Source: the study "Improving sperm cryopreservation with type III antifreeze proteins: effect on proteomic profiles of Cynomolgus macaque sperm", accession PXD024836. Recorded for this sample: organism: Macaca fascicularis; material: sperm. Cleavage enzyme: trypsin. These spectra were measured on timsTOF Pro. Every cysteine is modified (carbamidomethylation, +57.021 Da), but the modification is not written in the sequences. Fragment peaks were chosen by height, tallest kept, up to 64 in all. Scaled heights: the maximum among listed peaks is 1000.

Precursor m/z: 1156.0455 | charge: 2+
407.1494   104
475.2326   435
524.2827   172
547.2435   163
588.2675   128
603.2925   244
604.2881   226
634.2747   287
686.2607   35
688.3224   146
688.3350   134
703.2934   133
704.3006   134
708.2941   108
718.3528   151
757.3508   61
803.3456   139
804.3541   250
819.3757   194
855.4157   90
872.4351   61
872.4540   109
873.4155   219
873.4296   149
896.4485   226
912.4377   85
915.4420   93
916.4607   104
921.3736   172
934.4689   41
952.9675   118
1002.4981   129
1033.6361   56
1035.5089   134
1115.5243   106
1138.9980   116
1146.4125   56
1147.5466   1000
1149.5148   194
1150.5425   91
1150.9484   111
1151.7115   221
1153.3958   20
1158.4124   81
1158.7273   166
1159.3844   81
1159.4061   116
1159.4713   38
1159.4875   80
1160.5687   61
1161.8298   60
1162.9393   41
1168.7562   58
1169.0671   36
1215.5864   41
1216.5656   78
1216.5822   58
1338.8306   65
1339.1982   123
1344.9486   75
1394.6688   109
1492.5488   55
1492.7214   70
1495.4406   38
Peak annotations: y(3) +YHR 475.23, y(4) +Q 603.29, y(7) +PTA 872.44, y(10) +TNQ 1215.59, y(15) 2+ 896.45, y(16) 2+ +L 952.97, b(3) +QDY 407.15, b(5) +LN 634.27, y(6)-H2O 757.35, y(7)-NH3 855.42, b(6)-H2O 703.29, b(6)-NH3 704.30, b(7)-NH3 803.35, b(8)-H2O 915.44, p-NH3 2+ 1147.55, y(10) iso1 1216.58
Ranking:
1. QDYLNSVIYTNQPTAQYHR - 0.40
Measured neutral mass: 2310.076 Da